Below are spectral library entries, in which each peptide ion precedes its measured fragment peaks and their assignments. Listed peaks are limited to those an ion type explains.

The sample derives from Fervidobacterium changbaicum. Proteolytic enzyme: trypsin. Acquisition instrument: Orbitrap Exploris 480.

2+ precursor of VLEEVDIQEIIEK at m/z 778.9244
129.102 = 135 [y1-H2O]
147.113 = 114 [y1]
185.164 = 999 [a2]
213.160 = 483 [b2]
215.137 = 121 [internal LE-CO]
243.135 = 194 [internal LE]
258.111 = 147 [internal QE]
258.144 = 136 [y2-H2O]
259.091 = 153 [internal EE]
276.157 = 103 [y2]
342.203 = 157 [b3]
371.193 = 145 [internal IQE]
372.178 = 138 [internal LEE]
389.237 = 176 [y3]
471.243 = 256 [b4]
486.218 = 174 [internal DIQE]
759.424 = 175 [y6]
872.508 = 193 [y7]
987.538 = 431 [y8]
1086.613 = 276 [y9]
1215.650 = 286 [y10]
1327.646 = 128 [y11-NH3]
1344.678 = 283 [y11]
Conf.: 99%

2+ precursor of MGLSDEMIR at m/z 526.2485
158.091 = 66 [y1-NH3]
161.076 = 74 [a2]
173.128 = 96 [internal LS-CO]
175.120 = 318 [y1]
189.069 = 481 [b2]
201.123 = 139 [internal LS]
302.152 = 97 [b3]
419.241 = 160 [y3]
548.286 = 395 [y4]
663.312 = 230 [y5]
750.344 = 909 [y6]
863.421 = 242 [y7]
902.436 = 76 [y8-H2O]
920.450 = 999 [y8]
Conf.: 99%

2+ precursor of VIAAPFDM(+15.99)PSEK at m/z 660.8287
120.080 = 182 [imm(F)]
129.102 = 194 [y1-H2O]
130.087 = 64 [y1-NH3]
147.112 = 81 [y1]
185.130 = 127 [internal IA]
185.164 = 999 [a2]
213.159 = 802 [b2]
284.196 = 709 [b3]
360.154 = 69 [internal PFD]
460.239 = 365 [y4]
483.715 = 312 [y8++]
543.278 = 158 [y5-CH4SO]
607.275 = 98 [y5]
722.299 = 97 [y6]
869.377 = 116 [y7]
902.427 = 691 [y8-CH4SO]
966.423 = 721 [y8]
1108.497 = 244 [y10]
Conf.: 99%